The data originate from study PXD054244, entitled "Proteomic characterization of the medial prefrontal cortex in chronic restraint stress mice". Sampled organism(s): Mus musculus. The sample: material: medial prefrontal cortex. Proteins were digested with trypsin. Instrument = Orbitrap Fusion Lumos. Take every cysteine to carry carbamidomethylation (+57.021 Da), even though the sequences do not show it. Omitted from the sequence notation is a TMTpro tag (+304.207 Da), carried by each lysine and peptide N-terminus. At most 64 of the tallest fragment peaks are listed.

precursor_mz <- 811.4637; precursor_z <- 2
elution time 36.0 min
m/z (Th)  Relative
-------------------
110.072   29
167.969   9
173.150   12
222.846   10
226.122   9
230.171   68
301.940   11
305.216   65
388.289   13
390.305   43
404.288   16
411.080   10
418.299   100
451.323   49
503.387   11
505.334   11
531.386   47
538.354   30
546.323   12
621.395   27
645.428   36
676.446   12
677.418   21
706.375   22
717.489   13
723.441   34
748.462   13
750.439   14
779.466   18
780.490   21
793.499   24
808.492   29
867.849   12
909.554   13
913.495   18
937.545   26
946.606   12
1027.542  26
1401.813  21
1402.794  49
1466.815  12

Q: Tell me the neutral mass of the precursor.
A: M = (m/z − 1.00728) × 2 = 1620.913 Da.

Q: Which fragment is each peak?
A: 451.323 -> y1+ +K, 538.354 -> y2+ +S, 418.299 -> b1+ +L, 531.386 -> b2+ +I, 645.428 -> b3+ +N, 808.492 -> b4+ +Y, 937.545 -> b5+ +E, 621.395 -> y3-CH4SO+, 750.439 -> y4-CH4SO+, 913.495 -> y5-CH4SO+, 1027.542 -> y6-CH4SO+, 390.305 -> a1+, 503.387 -> a2+, 779.466 -> precursor-CH4SO++, 305.216 -> whole tag

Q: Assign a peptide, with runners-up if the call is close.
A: LINYEM[+15.9949]SK [firm, 99%]

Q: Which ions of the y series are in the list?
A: y1 and y2.

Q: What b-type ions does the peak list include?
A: b1, b2, b3, b4 and b5.

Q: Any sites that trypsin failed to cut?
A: No missed sites.

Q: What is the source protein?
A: Mitochondrial pyruvate carrier 1 (Mpc1, P63030), residues 98 to 105.